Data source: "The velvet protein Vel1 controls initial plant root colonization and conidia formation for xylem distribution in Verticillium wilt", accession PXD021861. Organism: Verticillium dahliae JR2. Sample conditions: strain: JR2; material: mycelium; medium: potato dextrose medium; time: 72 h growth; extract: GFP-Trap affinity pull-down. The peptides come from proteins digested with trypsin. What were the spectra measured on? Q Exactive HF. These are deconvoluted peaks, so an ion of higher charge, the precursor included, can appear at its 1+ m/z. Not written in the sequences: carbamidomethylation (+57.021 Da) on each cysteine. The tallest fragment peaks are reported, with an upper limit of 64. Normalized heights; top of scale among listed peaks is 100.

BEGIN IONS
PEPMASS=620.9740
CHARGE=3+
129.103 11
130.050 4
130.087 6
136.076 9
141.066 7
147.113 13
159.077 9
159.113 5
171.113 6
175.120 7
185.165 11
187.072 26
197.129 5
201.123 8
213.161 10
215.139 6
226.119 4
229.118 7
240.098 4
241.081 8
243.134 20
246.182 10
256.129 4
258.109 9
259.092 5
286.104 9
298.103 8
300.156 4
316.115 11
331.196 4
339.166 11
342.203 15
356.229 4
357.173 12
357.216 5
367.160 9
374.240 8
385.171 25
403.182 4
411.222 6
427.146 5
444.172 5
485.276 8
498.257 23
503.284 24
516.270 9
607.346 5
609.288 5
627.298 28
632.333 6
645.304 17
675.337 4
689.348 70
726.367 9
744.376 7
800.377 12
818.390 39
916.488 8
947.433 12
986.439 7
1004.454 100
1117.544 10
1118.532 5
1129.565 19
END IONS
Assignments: 129.103 y1-H2O, 130.087 y1-NH3, 147.113 y1, 159.077 int. GE-CO, 171.113 int. IG, 185.165 int. VL-CO, 187.072 int. GE, 201.123 int. EV-CO, 213.161 int. VL, 215.139 int. LE-CO, 229.118 int. EV, 240.098 int. EQ-H2O, 241.081 int. EE-H2O, 243.134 int. LE, 246.182 y2, 258.109 int. EQ, 259.092 int. EE, 286.104 b3-H2O, 298.103 int. GEE-H2O, 300.156 int. IGE, 316.115 int. GEE, 342.203 int. VLE, 356.229 y3-H2O, 357.216 y3-NH3, 374.240 y3, 385.171 b4-H2O, 403.182 b4, 444.172 int. GEEQ, 485.276 y4-H2O, 498.257 b5-H2O, 503.284 y4, 516.270 b5, 627.298 b6-H2O, 632.333 y5, 645.304 b6, 689.348 y6, 726.367 b7-H2O, 744.376 b7, 800.377 y7-H2O, 818.390 y7, 947.433 y8, 986.439 y9-H2O, 1004.454 y9, 1117.544 y10
Interpretation: ESSVLEVIGEEGEEQVK
Match probability: 99%
PTMs: none
Formula: C78H129N19O33
Calculated mass: 1859.9000 Da
Error: +0.1 ppm
Matched intensity: 82%
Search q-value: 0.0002
Source protein: Lupus La protein (BJF96_g3550, A0A2J8FMR1)
Neutral mass: 1859.900 Da